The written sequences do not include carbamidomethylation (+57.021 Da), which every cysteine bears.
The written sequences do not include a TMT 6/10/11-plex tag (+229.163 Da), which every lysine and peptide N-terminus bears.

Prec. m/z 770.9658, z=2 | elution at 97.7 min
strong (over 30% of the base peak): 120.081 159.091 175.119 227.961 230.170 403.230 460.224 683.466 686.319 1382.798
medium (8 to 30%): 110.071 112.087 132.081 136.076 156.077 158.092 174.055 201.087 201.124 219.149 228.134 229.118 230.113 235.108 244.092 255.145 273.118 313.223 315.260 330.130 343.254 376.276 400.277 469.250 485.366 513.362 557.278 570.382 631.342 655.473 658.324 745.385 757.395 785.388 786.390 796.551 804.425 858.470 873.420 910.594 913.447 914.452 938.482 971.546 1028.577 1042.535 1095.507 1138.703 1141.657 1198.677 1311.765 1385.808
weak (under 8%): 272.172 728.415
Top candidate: LGLGLLNLDLDR
Confidence in the match: firm
Also possible: -
Modified residues: only the fixed ones; Molecular formula: C66[13C]4H122N17[15N]O20; Monoisotopic mass: 1539.9187 Da; Intensity explained: 46%; Measured neutral mass: 1539.917 Da
Fragment matches: 112.087 = imm R-NH3; 158.092 = y1-NH3; 175.119 = y1; 228.134 = internal GLG; 230.170 = intact tag; 273.118 = y2-NH3; 315.260 = a1; 343.254 = b1; 400.277 = b2; 403.230 = y3; 485.366 = a3; 513.362 = b3; 570.382 = b4; 631.342 = y5; 655.473 = a5; 683.466 = b5; 745.385 = y6; 796.551 = b6; 858.470 = y7; 910.594 = b7; 971.546 = y8; 1028.577 = y9; 1138.703 = b9; 1141.657 = y10; 1198.677 = y11

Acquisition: Derived from Drosophila melanogaster. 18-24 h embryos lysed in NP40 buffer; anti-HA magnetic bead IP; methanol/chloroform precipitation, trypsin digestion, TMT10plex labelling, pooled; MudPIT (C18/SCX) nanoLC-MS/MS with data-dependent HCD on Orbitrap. Recorded for this sample: material: embryos; time: 18-24 h after egg laying; extract: anti-HA immunoprecipitation; mixed conditions: BRWD3-HA IP and Oregon-R control IP, 3 replicates each. For digestion, trypsin was used. Spectra from Orbitrap Fusion, fragmentation method HCD.